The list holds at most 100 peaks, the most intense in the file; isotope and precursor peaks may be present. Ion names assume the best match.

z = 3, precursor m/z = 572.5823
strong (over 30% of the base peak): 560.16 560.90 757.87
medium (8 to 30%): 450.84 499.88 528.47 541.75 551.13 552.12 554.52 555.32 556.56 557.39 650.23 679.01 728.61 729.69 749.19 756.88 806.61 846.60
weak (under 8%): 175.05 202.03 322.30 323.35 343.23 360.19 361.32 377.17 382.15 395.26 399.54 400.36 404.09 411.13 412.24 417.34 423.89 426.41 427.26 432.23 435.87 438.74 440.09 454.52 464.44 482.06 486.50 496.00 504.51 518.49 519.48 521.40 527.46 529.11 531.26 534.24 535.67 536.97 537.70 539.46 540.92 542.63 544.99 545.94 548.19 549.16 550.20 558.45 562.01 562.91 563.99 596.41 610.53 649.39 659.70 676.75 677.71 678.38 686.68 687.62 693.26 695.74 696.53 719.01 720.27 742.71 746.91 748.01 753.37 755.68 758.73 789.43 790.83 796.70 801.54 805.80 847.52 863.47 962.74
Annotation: no assignments
Peptide matches: not identified
Measured neutral mass: 1714.725 Da

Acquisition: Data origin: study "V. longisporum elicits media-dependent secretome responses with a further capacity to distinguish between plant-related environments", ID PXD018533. Taxonomy: Verticillium longisporum. Sample conditions: strain: Vl43; material: culture supernatant (exoproteome); medium: simulated xylem medium; time: 4 days in test medium after 4 days pre-culture. Protein cleavage by trypsin. Instrument: LTQ Orbitrap Velos, CID. Fragment masses are of low resolution, good to about 0.5 m/z.